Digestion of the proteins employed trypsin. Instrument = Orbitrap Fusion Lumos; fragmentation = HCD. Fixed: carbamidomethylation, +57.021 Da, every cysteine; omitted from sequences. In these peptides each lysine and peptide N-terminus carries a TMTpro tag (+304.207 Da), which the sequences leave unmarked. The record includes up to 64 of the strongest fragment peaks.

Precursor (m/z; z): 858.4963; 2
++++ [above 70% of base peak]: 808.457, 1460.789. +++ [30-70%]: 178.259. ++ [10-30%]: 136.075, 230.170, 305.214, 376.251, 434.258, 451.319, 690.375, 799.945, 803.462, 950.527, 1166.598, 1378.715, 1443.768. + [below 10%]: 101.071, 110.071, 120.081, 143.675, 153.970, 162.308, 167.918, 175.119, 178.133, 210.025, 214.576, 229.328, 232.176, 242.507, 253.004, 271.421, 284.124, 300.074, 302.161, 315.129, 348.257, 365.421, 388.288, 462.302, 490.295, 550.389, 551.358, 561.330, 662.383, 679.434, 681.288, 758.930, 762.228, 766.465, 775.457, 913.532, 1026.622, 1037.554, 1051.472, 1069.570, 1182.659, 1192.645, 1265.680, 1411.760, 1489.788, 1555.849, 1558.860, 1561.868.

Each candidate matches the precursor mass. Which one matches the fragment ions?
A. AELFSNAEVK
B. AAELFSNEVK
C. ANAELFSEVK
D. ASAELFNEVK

Answer: C (ANAELFSEVK).

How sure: 99%
Assignments: y1 (451.319); y2 (550.389); y3 (679.434); y4 (766.465); y5 (913.532); y6 (1026.622); b1 (376.251); b2 (490.295); b3 (561.330); b4 (690.375); b5 (803.462); b6 (950.527); b7 (1037.554); b8 (1166.598); b9 (1265.680); a1 (348.257); a2 (462.302); a4 (662.383); int NAE (315.129); imm. F (120.081); intact tag (305.214)